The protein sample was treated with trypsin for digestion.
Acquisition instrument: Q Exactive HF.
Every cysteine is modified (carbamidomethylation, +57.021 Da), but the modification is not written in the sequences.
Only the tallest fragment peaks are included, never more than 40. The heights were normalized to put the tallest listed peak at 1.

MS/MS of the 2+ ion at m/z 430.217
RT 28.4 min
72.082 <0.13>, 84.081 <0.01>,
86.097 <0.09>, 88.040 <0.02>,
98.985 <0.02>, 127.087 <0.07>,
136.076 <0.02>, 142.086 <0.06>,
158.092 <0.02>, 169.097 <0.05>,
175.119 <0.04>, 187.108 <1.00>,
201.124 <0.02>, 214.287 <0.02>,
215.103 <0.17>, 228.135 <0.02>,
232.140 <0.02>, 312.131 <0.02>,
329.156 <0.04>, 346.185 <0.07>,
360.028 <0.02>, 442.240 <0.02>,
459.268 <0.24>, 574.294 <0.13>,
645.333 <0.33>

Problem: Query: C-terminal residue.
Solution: R (arginine).

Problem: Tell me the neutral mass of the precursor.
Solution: Take the m/z, subtract 1.00728, multiply what remains by 2, and you get 858.419 Da.

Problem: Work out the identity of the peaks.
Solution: 175.119 (y1), 232.140 (y2), 574.294 (y6), 645.333 (y7), 215.103 (b2), 158.092 (y1-NH3), 88.040 (a1), 187.108 (a2), 72.082 (Imm-V)

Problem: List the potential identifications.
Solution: DVAAAEAGR
Probability correct: 0.98
Not ruled out: -

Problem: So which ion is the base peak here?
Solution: The peak at m/z 187.108 is the ion a2, which here means the first 2 residues (DV), charge 1+, minus CO.

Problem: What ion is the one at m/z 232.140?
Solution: Ion y2 is the peak at m/z 232.140: the last 2 residues (GR), charge 1+.

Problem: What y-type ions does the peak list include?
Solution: y1, y2, y6 and y7.

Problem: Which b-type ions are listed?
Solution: b2.